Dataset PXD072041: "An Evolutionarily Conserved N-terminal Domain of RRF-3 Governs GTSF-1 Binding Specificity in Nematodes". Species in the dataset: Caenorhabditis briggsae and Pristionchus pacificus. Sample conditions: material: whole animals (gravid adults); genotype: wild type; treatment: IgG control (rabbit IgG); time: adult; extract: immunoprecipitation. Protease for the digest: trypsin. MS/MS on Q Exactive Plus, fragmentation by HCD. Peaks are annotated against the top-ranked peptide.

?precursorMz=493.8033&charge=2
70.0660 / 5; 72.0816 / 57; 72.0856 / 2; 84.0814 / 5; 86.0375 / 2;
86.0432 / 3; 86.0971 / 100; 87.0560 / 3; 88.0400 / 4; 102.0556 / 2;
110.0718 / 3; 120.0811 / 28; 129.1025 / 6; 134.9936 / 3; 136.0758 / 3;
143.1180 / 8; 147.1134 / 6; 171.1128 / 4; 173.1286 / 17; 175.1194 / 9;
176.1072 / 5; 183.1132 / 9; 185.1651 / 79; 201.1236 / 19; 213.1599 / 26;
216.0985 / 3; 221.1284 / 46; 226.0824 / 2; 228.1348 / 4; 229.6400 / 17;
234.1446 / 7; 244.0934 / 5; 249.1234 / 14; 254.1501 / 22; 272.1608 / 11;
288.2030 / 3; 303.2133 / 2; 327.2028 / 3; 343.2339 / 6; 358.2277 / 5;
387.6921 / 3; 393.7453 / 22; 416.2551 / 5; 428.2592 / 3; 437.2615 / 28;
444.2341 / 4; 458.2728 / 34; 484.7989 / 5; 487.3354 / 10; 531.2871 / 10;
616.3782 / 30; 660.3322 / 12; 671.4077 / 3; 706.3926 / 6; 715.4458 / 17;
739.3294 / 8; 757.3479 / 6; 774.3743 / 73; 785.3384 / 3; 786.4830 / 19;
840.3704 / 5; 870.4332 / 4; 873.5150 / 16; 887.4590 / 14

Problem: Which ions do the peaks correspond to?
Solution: 147.11 is y1; 303.21 is y2; 487.34 is y4; 616.38 is y5; 715.45 is y6; 358.23 is y6²⁺; 786.48 is y7; 393.75 is y7²⁺; 873.52 is y8; 437.26 is y8²⁺; 201.12 is b2; 272.16 is b3; 129.10 is y1-H2O; 428.26 is y8-H2O²⁺; 183.11 is b2-H2O; 254.15 is b3-H2O; 173.13 is a2; 484.80 is precursor-H2O²⁺; 143.12 is internal AV-CO; 171.11 is internal AV; 72.08 is imm V; 84.08 is imm K-NH3; 86.10 is imm L/I; 102.06 is imm E

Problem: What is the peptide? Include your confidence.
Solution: LSAVEALRK (confidence 0.99)
Probably co-isolated: VLNEDQLR, charge 2, m/z 493.77; its peaks: 175.12 is y1; 213.16 is b2; 288.20 is y2; 327.20 is b3; 531.29 is y4; 660.33 is y5; 774.37 is y6; 887.46 is y7